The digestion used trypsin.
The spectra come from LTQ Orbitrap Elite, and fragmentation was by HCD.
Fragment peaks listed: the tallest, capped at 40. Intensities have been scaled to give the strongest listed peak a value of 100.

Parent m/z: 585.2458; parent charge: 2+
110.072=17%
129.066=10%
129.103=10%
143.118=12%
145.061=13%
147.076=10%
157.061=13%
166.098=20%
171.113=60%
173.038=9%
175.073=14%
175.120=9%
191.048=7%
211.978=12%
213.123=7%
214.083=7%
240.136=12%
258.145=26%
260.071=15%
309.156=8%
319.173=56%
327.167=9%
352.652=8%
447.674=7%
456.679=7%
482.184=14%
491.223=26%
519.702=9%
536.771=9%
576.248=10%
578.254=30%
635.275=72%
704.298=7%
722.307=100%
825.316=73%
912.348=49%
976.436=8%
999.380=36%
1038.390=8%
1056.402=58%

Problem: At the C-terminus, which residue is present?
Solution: Arginine [R].

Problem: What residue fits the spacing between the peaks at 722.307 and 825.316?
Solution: Taking the difference yields 103.009, in agreement with cysteine (C), residue mass 103.009.

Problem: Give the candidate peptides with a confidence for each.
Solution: {"LGSSCSGSGDSGR": "99%"}

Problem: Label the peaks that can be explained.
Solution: 143.118 is a2, 145.061 is int. GS, 147.076 is int. SS-CO, 157.061 is int. SS-H2O, 171.113 is b2, 173.038 is int. SC-H2O, 175.073 is int. SS, 175.120 is y1, 191.048 is int. SC, 240.136 is b3-H2O, 258.145 is b3, 319.173 is y3, 327.167 is b4-H2O, 352.652 is y8-H2O++, 447.674 is y10-H2O++, 456.679 is y10++, 491.223 is y5, 519.702 is y12-H2O++, 578.254 is y6, 635.275 is y7, 704.298 is y8-H2O, 722.307 is y8, 825.316 is y9, 912.348 is y10, 999.380 is y11, 1038.390 is y12-H2O, 1056.402 is y12

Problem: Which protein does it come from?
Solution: Filaggrin-2 (FLG2, Q5D862), residues 263 to 275.

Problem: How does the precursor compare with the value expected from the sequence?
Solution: The calculated m/z comes out at 585.2462, for an error of -0.7 ppm.